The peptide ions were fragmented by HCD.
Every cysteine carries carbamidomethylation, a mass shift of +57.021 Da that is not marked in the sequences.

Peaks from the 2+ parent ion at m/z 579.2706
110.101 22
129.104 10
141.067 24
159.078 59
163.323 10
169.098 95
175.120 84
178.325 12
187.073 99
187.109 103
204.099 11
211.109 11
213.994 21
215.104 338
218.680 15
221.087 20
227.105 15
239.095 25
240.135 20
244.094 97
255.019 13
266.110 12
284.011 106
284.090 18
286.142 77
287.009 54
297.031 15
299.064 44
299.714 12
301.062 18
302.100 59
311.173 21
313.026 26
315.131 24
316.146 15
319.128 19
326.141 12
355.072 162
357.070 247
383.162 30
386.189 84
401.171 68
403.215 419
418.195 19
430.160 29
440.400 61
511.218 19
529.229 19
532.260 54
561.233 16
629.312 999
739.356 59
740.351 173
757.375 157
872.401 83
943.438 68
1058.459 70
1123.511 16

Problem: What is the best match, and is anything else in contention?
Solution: VDADQPEPMR
Confidence: secure, 99%

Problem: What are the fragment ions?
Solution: 175.120: y1 +R | 403.215: y3 +PM | 532.260: y4 +E | 629.312: y5 +P | 757.375: y6 +Q | 872.401: y7 +D | 943.438: y8 +A | 1058.459: y9 +D | 215.104: b2 +VD | 286.142: b3 +A | 401.171: b4 +D | 529.229: b5 +Q | 386.189: y3-17 | 739.356: y6-18 | 740.351: y6-17 | 383.162: b4-18 | 511.218: b5-18 | 187.109: a2 | 159.078: int(DA-28) | 187.073: int(DA) | 227.105: int(PE) | 244.094: int(DQ) | 302.100: int(DAD) | 315.131: int(ADQ) | 430.160: int(DADQ)

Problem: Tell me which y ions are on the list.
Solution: y1, y3, y4, y5, y6, y7, y8 and y9.

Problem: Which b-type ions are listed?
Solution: b2, b3, b4 and b5.

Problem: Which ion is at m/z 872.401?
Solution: The annotation at m/z 872.401 is y7, which stands for the last 7 residues (DQPEPMR), charge 1+.

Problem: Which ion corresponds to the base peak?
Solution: The m/z 629.312 peak is y5, meaning the last 5 residues (PEPMR), charge 1+.